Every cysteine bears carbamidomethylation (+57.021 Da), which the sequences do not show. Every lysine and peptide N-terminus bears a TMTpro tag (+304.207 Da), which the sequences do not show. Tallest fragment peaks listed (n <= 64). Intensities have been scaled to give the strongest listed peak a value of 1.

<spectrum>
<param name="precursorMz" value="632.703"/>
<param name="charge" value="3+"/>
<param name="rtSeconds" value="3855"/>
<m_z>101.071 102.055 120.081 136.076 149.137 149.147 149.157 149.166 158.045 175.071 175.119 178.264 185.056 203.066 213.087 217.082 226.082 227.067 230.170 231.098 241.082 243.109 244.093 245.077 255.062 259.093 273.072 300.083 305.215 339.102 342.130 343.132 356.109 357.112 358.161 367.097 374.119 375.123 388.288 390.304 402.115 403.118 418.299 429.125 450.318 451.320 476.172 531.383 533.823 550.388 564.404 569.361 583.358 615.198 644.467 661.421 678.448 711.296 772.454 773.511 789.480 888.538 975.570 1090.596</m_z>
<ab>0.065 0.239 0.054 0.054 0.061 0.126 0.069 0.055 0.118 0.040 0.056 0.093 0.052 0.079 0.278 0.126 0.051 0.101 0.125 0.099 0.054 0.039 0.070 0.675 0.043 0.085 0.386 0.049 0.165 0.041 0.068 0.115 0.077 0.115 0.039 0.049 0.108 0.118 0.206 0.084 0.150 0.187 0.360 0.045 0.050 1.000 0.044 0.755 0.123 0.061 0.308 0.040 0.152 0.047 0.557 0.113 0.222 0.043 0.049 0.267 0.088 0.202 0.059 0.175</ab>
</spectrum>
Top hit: ILIEDSDQNLK - 99%
PTMs: only the fixed ones; Chemical formula: C71[13C]14H144N16[15N]4O27; Intensity explained: 61%; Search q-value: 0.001; Observed mass: 1895.087 Da
Peak labels: {"imm(Q)": 101.071, "imm(E)": 102.055, "internal DS-CO": 175.071, "internal DS-H2O": 185.056, "internal DS": 203.066, "internal ED-CO": 217.082, "internal ED-H2O": 227.067, "internal QN": 243.109, "internal DQ": 244.093, "internal ED": 245.077, "tag ion": 305.215, "internal IED": 358.161, "a1": 390.304, "b1": 418.299, "y1": 451.320, "b2": 531.383, "y2": 564.404, "b3": 644.467, "y3-NH3": 661.421, "y3": 678.448, "b4": 773.511, "y4-NH3": 789.480, "b5": 888.538, "b6": 975.570, "b7": 1090.596}

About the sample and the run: Sample: Mus musculus. Protease for the digest: trypsin. Precursors were fragmented using HCD; instrument: Orbitrap Fusion Lumos.